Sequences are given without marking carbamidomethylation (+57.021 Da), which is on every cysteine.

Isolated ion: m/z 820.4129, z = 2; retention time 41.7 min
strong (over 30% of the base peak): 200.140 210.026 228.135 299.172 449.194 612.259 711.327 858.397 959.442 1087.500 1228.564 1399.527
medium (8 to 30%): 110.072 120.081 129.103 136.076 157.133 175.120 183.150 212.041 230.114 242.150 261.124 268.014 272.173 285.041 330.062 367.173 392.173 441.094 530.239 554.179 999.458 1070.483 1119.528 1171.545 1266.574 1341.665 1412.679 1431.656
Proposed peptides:
#1 NIAIGGVQEEVYHPN | 0.99
Modified residues: none
Molecular formula: C72H110N20O24
Calculated mass: 1638.8002 Da
Intensity explained: 29%
Source protein: Aquaporin TIP1-2 (TIP1-2, Q41963)
Location: 5-19
Termini: one end was not made by the enzyme
Explained peaks: [(230.114, "y2+"), (367.173, "y3+"), (530.239, "y4+"), (1171.545, "y10+"), (1228.564, "y11+"), (1341.665, "y12+"), (1412.679, "y13+"), (228.135, "b2+"), (299.172, "b3+"), (200.140, "a2+"), (242.150, "int AIG"), (110.072, "imm H"), (136.076, "imm Y")]

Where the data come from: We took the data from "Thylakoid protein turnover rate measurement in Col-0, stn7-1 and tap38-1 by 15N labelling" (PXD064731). The sample was obtained from Arabidopsis thaliana. Conditions of this sample: strain: Col-0; genotype: wild type; treatment: 15N metabolic labelling. Proteins were subjected to digestion with trypsin. The peptide ions were fragmented by HCD; the mass spectrometer was Orbitrap Exploris 240.